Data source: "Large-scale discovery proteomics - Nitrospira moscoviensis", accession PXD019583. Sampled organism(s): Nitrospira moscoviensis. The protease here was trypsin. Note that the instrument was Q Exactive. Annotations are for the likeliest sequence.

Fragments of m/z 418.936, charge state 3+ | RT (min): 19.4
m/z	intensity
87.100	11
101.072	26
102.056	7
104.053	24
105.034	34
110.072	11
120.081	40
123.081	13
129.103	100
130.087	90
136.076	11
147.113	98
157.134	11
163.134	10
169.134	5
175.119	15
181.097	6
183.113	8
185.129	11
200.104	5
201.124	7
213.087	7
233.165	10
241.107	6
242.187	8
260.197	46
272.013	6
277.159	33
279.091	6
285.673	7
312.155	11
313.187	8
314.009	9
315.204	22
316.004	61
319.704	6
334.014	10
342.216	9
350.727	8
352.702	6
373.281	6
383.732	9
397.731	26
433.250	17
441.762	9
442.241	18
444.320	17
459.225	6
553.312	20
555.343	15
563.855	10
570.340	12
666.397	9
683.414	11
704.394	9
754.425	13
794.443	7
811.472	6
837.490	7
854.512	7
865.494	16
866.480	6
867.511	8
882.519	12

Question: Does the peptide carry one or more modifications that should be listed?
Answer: No reportable modification.

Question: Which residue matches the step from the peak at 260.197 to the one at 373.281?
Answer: The spacing comes out at 113.084. That corresponds to leucine or isoleucine (L/I), residue mass 113.084.

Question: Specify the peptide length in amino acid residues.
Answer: Residue count: 11.

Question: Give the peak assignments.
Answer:
129.103,y1-H2O+
147.113,y1+
130.087,y1-NH3+
260.197,y2+
277.159,b5-NH3++
101.072,imm Q
397.731,b7-NH3++
553.312,b5-NH3+
442.241,LRGD internal
444.320,y4+
433.250,b8-NH3++
865.494,b8-NH3+
882.519,b8+
570.340,b5+
185.129,AI internal
157.134,AI-CO internal
683.414,b6+
563.855,y10++
666.397,b6-NH3+
441.762,b8++
342.216,b6++
242.187,b2+
313.187,LQA internal
794.443,b7-NH3+
285.673,b5++
373.281,y3+
811.472,b7+
200.104,QA internal

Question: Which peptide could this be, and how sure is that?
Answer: {"KLRGDLQAILK": 0.99}

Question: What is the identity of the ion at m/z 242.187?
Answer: You are looking at b2+ at m/z 242.187, which corresponds to the first 2 residues (KL), charge 1+.